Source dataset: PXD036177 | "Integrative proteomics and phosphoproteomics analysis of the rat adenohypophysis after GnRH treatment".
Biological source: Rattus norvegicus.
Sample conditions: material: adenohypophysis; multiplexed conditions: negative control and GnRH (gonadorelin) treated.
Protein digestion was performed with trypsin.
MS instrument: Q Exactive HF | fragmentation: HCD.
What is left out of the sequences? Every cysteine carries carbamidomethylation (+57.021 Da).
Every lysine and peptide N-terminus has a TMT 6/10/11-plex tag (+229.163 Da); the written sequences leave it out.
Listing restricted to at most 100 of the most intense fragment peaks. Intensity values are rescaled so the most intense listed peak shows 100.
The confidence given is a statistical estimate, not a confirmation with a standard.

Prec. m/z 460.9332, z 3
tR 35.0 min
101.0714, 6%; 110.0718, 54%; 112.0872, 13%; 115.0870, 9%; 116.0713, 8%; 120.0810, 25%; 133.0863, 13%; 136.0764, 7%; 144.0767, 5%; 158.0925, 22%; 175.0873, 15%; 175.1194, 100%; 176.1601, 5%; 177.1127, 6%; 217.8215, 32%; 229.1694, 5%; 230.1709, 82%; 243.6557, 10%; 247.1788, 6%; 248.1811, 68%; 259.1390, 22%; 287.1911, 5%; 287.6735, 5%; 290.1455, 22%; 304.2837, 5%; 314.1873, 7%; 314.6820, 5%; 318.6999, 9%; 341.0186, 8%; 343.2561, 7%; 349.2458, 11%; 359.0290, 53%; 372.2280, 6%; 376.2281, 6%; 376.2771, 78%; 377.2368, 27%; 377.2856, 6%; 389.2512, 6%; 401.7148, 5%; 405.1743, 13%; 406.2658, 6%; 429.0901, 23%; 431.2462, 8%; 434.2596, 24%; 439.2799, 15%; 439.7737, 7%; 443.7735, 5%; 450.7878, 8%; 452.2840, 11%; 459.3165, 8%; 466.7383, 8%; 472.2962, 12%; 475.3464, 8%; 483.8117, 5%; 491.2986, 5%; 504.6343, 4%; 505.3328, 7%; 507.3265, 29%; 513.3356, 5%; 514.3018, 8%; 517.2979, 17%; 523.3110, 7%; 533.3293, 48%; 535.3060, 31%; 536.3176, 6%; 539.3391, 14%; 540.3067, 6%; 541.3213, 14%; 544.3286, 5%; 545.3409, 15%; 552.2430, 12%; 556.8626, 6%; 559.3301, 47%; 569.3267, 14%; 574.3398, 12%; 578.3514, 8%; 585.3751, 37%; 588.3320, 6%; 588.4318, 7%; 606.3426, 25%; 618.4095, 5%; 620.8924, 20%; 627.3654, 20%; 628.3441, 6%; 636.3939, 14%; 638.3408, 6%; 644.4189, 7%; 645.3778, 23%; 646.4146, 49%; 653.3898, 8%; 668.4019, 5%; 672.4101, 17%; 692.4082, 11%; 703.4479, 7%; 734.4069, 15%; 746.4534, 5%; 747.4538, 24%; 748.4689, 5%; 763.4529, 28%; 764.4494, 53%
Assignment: LESIADM(ox)K 90%
Theoretical neutral mass: 1379.7736 Da; Mass error: +3.0 ppm; Intensity explained: 19%; Cleavages seen: 7 of 7; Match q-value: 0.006; Source protein: Vacuolar protein sorting-associated protein 45 (Vps45, O08700); Precursor neutral mass: 1379.778 Da; Order taken from the database: none
Identified fragments:
| m/z | ion |
|---|---|
| 376.2771 | y1 |
| 523.3110 | y2 |
| 638.3408 | y3 |
| 343.2561 | b1 |
| 472.2962 | b2 |
| 559.3301 | b3 |
| 672.4101 | b4 |
| 459.3165 | y2-CH4SO |
| 574.3398 | y3-CH4SO |
| 645.3778 | y4-CH4SO |
| 541.3213 | b3-H2O |
| 644.4189 | a4 |
| 230.1709 | cleaved tag |